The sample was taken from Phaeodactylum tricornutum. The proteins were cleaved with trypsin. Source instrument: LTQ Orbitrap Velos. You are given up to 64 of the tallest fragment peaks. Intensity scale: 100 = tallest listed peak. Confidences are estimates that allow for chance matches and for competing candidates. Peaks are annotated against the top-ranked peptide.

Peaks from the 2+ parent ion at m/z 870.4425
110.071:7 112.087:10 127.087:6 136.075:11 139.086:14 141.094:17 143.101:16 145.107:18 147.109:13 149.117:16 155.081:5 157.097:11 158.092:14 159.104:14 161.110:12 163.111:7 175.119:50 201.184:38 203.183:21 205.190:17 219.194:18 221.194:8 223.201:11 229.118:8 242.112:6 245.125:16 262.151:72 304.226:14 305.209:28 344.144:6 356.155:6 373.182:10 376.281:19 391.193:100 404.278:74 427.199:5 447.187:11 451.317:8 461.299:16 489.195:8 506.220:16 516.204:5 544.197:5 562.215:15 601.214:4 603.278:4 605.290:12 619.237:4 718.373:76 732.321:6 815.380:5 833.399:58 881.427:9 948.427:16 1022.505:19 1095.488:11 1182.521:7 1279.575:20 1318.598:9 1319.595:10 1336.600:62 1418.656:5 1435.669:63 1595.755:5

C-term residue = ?
It is arginine (R).

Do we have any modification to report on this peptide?
Yes, it has an iTRAQ 8-plex tag on the N-terminus.

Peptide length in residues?
13 amino acid residues.

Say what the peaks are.
175.119: y1 +R
262.151: y2 +S
391.193: y3 +E
506.220: y4 +D
605.290: y5 +V
718.373: y6 +L
833.399: y7 +D
948.427: y8 +D
1095.488: y9 +F
1182.521: y10 +S
1279.575: y11 +P
1336.600: y12 +G
404.278: b1 +(+304.21)-V
461.299: b2 +G
1022.505: b7
158.092: y1-17
245.125: y2-17
373.182: y3-18
489.195: y4-17
815.380: y7-18
1318.598: y12-18
376.281: a1
127.087: internal GP-28
155.081: internal GP
229.118: internal DL
242.112: internal GPS
344.144: internal DDL
447.187: internal PSFD
562.215: internal PSFDD
112.087: imm. R-17
1319.595: y12-18 isotope

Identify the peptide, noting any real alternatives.
1. (+304.21)-VGPSFDDLVDESR, confident

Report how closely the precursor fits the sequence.
That is an error of +1.4 ppm, since the calculated m/z is 870.4413.

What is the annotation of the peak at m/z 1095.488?
For m/z 1095.488, the assignment is y9: the last 9 residues (FDDLVDESR), charge 1+.

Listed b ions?
b1, b2 and b7.

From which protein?
Membrane insertase YidC/Oxa/ALB C-terminal domain-containing protein (Albino3, B7G144), residues 400 to 412.